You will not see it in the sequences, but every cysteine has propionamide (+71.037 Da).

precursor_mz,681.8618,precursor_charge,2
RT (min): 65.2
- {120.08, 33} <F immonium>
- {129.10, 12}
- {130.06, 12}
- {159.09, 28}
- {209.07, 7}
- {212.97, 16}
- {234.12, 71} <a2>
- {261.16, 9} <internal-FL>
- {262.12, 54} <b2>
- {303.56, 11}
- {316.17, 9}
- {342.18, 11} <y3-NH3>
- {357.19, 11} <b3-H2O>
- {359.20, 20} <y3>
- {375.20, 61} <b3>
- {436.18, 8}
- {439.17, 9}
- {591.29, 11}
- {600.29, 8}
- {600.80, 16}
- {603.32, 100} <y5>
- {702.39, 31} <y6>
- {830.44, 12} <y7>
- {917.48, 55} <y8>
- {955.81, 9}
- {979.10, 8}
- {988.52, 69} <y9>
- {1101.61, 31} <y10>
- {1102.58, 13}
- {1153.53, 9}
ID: NFLASQVPFPSR (confident, 99%)
Formula: C63H95N17O17; Monoisotopic mass: 1361.7092 Da; Intensity explained: 75%; Bonds covered: 7 of 11; From protein: 3-hydroxyacyl-CoA dehydrogenase type-2 (HSD17B10, O02691); Taxon: Bos taurus; Order not shown by the fragments: N1-F2, P8-F9, P10-R12

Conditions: The biological source of the sample is Bos taurus. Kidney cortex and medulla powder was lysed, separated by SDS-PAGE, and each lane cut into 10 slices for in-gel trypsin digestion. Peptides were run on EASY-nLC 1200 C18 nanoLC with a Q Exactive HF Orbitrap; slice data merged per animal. Conditions of this sample: strain: German Holstein; material: kidney cortex and medulla; medium: total mixed ration, 15% crude protein. For digestion, trypsin was used. Spectra were acquired on Q Exactive HF.